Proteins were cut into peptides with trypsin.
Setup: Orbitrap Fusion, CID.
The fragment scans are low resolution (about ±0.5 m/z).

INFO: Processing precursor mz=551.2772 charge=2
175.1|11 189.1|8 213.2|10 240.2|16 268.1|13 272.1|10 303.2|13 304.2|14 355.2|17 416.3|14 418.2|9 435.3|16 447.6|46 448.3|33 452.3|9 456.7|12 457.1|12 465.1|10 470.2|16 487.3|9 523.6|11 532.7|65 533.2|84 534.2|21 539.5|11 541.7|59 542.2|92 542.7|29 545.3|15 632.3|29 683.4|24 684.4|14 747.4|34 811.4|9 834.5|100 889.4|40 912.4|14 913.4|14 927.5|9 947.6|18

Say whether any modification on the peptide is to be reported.
No reportable modification.

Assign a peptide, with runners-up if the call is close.
* GPISDSEIQR 0.99

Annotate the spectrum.
- 175.1: y1 +R
- 303.2: y2 +Q
- 416.3: y3 +I
- 545.3: y4 +E
- 632.3: y5 +S
- 747.4: y6 +D
- 834.5: y7 +S
- 947.6: y8 +I
- 268.1: b3 +GPI
- 355.2: b4 +S
- 470.2: b5 +D
- 927.5: b9
- 452.3: b5-H2O
- 240.2: a3
- 542.2: precursor-H2O++

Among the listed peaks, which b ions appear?
b3, b4, b5 and b9.

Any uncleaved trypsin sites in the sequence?
No missed sites.

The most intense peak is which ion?
That peak, m/z 834.5, is y7: the last 7 residues (SDSEIQR), charge 1+.

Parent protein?
Polyglutamine tract-binding protein 1 (AB1Y20_017628, A0AB34JMC3), residues 158 to 167.